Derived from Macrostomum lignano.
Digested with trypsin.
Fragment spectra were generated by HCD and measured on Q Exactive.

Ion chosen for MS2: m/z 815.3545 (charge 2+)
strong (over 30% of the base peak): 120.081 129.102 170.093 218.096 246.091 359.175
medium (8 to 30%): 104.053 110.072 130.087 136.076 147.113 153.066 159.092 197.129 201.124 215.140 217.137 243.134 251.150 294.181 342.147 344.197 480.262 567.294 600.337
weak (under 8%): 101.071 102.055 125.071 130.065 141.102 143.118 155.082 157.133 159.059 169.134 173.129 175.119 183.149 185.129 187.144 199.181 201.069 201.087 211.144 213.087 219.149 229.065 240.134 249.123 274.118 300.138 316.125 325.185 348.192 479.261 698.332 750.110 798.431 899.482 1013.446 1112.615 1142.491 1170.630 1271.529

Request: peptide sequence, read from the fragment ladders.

In neutral form, the 2+ precursor at m/z 815.3545 has a mass of 1628.694 Da.

Reading the y ions from the C-terminus, with water plus a proton (19.018) as the start:
y1 147.113: +128.095 = K
y2 294.181: +147.068 = F
y3 480.262: +186.081 = W
y4 567.294: +87.032 = S
y5 698.332: +131.038 = M
y 1013.446: +315.114 = a gap that may be E + W (this step gives no order)
y 1142.491: +129.045 = E
y 1271.529: +129.038 = E
The whole peptide (MH+) lies 358.17 above the last y ion, matching a gap, left open

The b ladder begins at 1.007 (a proton) and is read from the N-terminus:
b2 246.091: +245.084 = a gap that may be M + N (this step gives no order)
b3 359.175: +113.084 = L/I

Together the steps give <gap 245.084>LEE<gap 315.114>MSWFK, with each open stretch written as its mass. Any L could be I.

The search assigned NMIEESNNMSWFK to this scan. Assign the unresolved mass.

245.084: NM, 245.083 by calculation
315.114: SNN, 315.118 by calculation
Its calculated mass is 1628.696 Da, and the precursor gives 1628.694.

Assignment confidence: 99%
Labelled peaks:
102.06: imm. E
104.05: imm. M
120.08: imm. F
129.10: y1-H2O
130.09: y1-NH3
147.11: y1
159.09: imm. W
215.14: internal-IE-CO
218.10: a2
229.07: b2-NH3
243.13: internal-IE
246.09: b2
274.12: internal-SW
294.18: y2
316.13: internal-SNN
342.15: b3-NH3
359.18: b3
480.26: y3
567.29: y4
698.33: y5
1013.45: y8
1142.49: y9
1271.53: y10